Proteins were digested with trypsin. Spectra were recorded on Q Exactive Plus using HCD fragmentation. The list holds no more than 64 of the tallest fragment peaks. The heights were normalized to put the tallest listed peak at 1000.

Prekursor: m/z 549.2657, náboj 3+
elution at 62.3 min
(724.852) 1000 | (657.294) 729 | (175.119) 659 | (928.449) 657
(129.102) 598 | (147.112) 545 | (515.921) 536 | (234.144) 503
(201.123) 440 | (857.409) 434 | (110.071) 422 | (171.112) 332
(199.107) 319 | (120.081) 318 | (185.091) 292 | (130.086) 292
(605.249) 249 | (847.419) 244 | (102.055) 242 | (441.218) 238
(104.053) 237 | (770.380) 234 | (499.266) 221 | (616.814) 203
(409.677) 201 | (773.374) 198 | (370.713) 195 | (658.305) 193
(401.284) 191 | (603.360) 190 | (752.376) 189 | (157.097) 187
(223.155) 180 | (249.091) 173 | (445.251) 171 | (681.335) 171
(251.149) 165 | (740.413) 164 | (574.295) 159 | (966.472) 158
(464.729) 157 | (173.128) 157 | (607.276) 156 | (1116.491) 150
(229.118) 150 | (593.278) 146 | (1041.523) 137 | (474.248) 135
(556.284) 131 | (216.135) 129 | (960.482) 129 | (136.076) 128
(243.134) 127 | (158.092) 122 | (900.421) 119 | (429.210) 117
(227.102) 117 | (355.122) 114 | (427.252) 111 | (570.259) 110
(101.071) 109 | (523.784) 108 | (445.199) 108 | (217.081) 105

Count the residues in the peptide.
14 amino acid residues.

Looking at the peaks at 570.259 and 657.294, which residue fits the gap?
The difference is 87.035, which corresponds to serine (S), residue mass 87.032.

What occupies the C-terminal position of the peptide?
Residue: arginine (R).

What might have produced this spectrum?
M(ox)TENLLASLSEHER [99%]

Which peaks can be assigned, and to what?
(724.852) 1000 ? | (657.294) 729 y5 | (175.119) 659 y1 | (928.449) 657 y8
(129.102) 598 ? | (147.112) 545 ? | (515.921) 536 ? | (234.144) 503 ?
(201.123) 440 ? | (857.409) 434 y7 | (110.071) 422 imm. H | (171.112) 332 ?
(199.107) 319 ? | (120.081) 318 ? | (185.091) 292 b2-CH4SO | (130.086) 292 ?
(605.249) 249 b5 | (847.419) 244 ? | (102.055) 242 imm. E | (441.218) 238 y3
(104.053) 237 imm. M | (770.380) 234 y6 | (499.266) 221 ? | (616.814) 203 ?
(409.677) 201 ? | (773.374) 198 ? | (370.713) 195 ? | (658.305) 193 ?
(401.284) 191 ? | (603.360) 190 ? | (752.376) 189 y6-H2O | (157.097) 187 ?
(223.155) 180 ? | (249.091) 173 b2 | (445.251) 171 ? | (681.335) 171 ?
(251.149) 165 ? | (740.413) 164 ? | (574.295) 159 ? | (966.472) 158 ?
(464.729) 157 y8(2+) | (173.128) 157 ? | (607.276) 156 ? | (1116.491) 150 ?
(229.118) 150 ? | (593.278) 146 ? | (1041.523) 137 y9 | (474.248) 135 ?
(556.284) 131 ? | (216.135) 129 ? | (960.482) 129 ? | (136.076) 128 ?
(243.134) 127 ? | (158.092) 122 y1-NH3 | (900.421) 119 ? | (429.210) 117 y7(2+)
(227.102) 117 ? | (355.122) 114 ? | (427.252) 111 ? | (570.259) 110 y4
(101.071) 109 ? | (523.784) 108 ? | (445.199) 108 ? | (217.081) 105 ?

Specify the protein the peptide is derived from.
GATOR1 complex protein NPRL3 (NPRL3, Q12980), residues 482 to 495.

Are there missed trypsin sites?
The peptide contains none.

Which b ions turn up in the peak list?
b2 and b5.